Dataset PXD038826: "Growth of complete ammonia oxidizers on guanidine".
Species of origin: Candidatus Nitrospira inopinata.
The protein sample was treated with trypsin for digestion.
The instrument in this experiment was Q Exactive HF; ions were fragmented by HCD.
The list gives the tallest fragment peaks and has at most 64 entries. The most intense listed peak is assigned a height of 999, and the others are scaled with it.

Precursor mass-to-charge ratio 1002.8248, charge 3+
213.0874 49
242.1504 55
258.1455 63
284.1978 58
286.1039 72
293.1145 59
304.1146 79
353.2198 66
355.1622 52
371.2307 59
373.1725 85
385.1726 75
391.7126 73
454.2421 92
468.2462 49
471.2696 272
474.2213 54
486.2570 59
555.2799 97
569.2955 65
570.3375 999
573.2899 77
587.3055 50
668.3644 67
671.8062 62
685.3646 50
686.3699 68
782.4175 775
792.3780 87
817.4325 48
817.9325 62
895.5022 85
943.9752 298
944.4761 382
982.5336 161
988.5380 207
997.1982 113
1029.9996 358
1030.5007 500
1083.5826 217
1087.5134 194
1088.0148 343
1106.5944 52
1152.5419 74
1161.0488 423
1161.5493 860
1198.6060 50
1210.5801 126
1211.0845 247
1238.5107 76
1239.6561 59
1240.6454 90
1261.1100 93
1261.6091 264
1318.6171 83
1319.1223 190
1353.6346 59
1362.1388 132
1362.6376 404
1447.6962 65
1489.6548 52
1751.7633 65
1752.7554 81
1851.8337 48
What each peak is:
mz,ion
471.2696,y4
570.3375,y5
685.3646,y6
782.4175,y7
391.7126,y7 2+
895.5022,y8
982.5336,y9
1083.5826,y10
1198.6060,y11
943.9752,y17 2+
1029.9996,y19 2+
1087.5134,y20 2+
1161.0488,y21 2+
1210.5801,y22 2+
1261.1100,y23 2+
1318.6171,y24 2+
1362.1388,y25 2+
284.1978,b3
371.2307,b4
486.2570,b5
587.3055,b6
686.3699,b7
1161.5493,b22 2+
454.2421,y4-NH3
1353.6346,y25-NH3 2+
353.2198,b4-H2O
468.2462,b5-H2O
569.2955,b6-H2O
668.3644,b7-H2O
1152.5419,b22-H2O 2+
213.0874,internal PD
258.1455,internal GIS
286.1039,internal SDT-H2O
304.1146,internal SDT
373.1725,internal GISD
944.4761,y17 2+ 13C
1030.5007,y19 2+ 13C
1088.0148,y20 2+ 13C
1211.0845,y22 2+ 13C
1261.6091,y23 2+ 13C
1319.1223,y24 2+ 13C
1362.6376,y25 2+ 13C
Candidate sequences:
* LGISDTVFDGDGRITC[Carbamidomethyl]TDTSLPDVPQAR	confident
Chemical formula: C126H204N36O47S; Mass error: +4.2 ppm; Bonds covered: 16 of 27; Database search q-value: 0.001; Protein's organism: Candidatus Nitrospira; Precursor neutral mass: 3005.453 Da; Order taken from the database: L1-I3, G10-D11, G12-T17, P25-R28